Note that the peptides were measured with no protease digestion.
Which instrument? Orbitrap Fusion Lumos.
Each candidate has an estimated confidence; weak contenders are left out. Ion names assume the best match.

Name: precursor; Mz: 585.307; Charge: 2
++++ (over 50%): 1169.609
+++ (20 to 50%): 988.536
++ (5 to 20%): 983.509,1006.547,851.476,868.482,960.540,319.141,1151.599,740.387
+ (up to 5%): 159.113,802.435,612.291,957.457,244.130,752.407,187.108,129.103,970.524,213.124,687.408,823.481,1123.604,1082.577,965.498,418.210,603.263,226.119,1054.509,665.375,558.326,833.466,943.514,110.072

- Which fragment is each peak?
  110.072 (Imm-H); 159.113 (a2); 187.108 (b2); 319.141 (y2); 418.210 (y3); 558.326 (b5); 612.291 (y5); 740.387 (y6); 752.407 (b7); 823.481 (a8); 833.466 (b8-H2O); 851.476 (b8); 868.482 (y7); 960.540 (a9); 965.498 (y8-H2O); 970.524 (b9-H2O); 983.509 (y8); 988.536 (b9); 1082.577 (y9); 1169.609 (precursor)

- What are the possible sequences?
  SVDKKGHVHY (confidence 0.99)

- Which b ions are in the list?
  b2, b5, b7, b8 and b9.

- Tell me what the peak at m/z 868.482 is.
  Assignment for m/z 868.482: y7, i.e. the last 7 residues (KKGHVHY), charge 1+.

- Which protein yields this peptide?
  Chromodomain-helicase-DNA-binding protein 4 (CHD4, Q14839), residues 631 to 640.

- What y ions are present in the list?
  y2, y3, y5, y6, y7, y8 and y9.